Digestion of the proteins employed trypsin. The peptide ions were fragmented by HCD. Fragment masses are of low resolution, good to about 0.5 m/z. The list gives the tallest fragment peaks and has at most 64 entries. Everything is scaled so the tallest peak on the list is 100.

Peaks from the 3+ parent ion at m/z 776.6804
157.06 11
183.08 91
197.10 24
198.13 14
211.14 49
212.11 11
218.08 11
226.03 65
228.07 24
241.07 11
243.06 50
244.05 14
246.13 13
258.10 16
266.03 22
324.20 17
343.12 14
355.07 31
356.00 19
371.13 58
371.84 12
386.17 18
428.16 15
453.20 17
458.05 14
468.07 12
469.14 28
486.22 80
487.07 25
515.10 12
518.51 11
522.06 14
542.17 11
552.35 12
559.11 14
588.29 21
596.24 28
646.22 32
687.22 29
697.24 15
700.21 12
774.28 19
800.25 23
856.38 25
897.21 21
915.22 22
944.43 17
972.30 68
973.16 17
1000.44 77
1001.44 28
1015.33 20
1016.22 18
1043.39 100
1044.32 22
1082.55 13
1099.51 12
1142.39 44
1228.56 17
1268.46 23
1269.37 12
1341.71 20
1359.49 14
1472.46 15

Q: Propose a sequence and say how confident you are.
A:
1. HQC[+57.0215]TC[+57.0215]IDGAVGC[+57.0215]IPLC[+57.0215]PQEL 0.99

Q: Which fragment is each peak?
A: y2-18 = 243.06, b2 = 266.03, b7(2+) = 458.05, y4-17 = 469.14, y4 = 486.22, y4 isotope = 487.07, b9(2+) = 522.06, y5 = 646.22, b5 = 687.22, b6 = 800.25, y7 = 856.38, b7-18 = 897.21, b7 = 915.22, b8 = 972.30, b8 isotope = 973.16, a9 = 1015.33, b9 = 1043.39, b9 isotope = 1044.32, b10 = 1142.39, b12 = 1359.49, b13 = 1472.46

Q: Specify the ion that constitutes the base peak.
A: The ion observed at m/z 1043.39 is b9. It represents the first 9 residues (HQCTCIDGA), charge 1+.